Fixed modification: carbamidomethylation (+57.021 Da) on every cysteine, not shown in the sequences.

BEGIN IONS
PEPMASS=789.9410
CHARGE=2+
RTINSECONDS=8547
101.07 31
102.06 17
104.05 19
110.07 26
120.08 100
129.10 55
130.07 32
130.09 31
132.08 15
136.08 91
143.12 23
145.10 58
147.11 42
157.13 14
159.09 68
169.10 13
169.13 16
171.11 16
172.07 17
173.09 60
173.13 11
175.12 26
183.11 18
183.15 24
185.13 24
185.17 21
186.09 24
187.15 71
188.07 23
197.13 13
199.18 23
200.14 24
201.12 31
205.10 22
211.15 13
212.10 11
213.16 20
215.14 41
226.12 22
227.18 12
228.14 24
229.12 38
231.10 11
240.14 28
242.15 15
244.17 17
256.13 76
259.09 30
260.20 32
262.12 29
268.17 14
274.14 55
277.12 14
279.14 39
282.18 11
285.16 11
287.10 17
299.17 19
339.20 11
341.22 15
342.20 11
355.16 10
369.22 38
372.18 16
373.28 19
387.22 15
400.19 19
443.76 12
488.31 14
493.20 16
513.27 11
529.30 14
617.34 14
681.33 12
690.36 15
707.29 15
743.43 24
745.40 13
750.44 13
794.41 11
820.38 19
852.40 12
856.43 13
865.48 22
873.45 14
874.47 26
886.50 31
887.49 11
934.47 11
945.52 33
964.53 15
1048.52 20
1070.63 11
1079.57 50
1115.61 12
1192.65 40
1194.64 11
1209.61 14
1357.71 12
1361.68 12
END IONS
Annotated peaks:
147.11	y1 +K
260.20	y2 +L
373.28	y3 +I
750.44	y6 +TFE
865.48	y7 +D
964.53	y8 +V
1079.57	y9 +D
1192.65	y10 +I
173.09	b2 +TA
274.14	b3 +T
129.10	y1-H2O
130.09	y1-NH3
256.13	b3-H2O
369.22	b4-H2O
145.10	a2
342.20	LID internal
493.20	DTFE internal
102.06	imm E
120.08	imm F
Proposed sequence: TATLIDVDTFEILK
Confidence in the match: confident
Mods: none | Molecular formula: C72H119N15O24 | Calculated monoisotopic mass: 1577.8552 Da | Precursor error: +7.7 ppm | Cleavages seen: 10 of 13 | Organism: Candida albicans | Neutral mass: 1577.867 Da | Residues whose order the peaks leave open: T1-A2, T9-E11

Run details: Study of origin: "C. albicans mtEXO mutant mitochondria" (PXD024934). The sample derives from Candida albicans. Sample details: material: isolated mitochondria; extract: FASP trypsin digest. Cleavage enzyme: trypsin. Peptides were fragmented with HCD and the spectra were recorded on LTQ Orbitrap Elite.